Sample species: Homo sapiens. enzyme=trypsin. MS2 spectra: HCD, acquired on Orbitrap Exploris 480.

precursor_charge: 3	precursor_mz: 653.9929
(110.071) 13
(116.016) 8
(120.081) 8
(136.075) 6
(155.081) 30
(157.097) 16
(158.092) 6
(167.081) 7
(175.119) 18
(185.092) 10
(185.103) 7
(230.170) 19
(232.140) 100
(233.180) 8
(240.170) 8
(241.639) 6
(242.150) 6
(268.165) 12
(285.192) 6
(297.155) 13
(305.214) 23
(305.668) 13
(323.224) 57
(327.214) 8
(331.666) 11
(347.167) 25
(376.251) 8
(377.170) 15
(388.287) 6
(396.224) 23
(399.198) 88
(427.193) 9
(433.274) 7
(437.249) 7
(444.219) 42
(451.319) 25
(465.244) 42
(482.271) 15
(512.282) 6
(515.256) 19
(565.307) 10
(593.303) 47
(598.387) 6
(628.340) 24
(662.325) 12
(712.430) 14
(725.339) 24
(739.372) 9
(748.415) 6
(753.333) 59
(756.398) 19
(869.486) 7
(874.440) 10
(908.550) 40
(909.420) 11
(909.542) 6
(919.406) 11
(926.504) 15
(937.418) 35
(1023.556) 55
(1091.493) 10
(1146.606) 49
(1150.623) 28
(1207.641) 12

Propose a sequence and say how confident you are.
  [TMTpro]-C[Carbamidomethyl]QC[Carbamidomethyl]PSPGLQLAPDGR: 99%

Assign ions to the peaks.
m/z 155.081: internal PG
m/z 157.097: internal PS-CO
m/z 158.092: y1-NH3
m/z 167.081: internal PS-H2O
m/z 175.119: y1
m/z 185.092: internal PS
m/z 232.140: y2
m/z 242.150: internal LQ
m/z 268.165: internal PGL
m/z 305.214: cleaved tag
m/z 305.668: y6-H2O 2+
m/z 347.167: y3
m/z 396.224: internal PGLQ
m/z 427.193: y4-NH3
m/z 437.249: a1
m/z 444.219: y4
m/z 465.244: b1
m/z 512.282: y10 2+
m/z 515.256: y5
m/z 565.307: a2
m/z 593.303: b2
m/z 628.340: y6
m/z 725.339: a3
m/z 739.372: y7-NH3
m/z 753.333: b3
m/z 756.398: y7
m/z 869.486: y8
m/z 909.420: a5
m/z 919.406: b5-H2O
m/z 926.504: y9
m/z 937.418: b5
m/z 1023.556: y10
m/z 1091.493: b7
m/z 1207.641: y12

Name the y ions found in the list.
y1, y2, y3, y4, y5, y6, y7, y8, y9, y10 and y12.

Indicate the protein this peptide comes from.
Nephronectin (NPNT, Q6UXI9), residues 151 to 165.

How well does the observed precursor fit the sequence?
The calculated value is m/z 653.9948, and the resulting error is -3.0 ppm.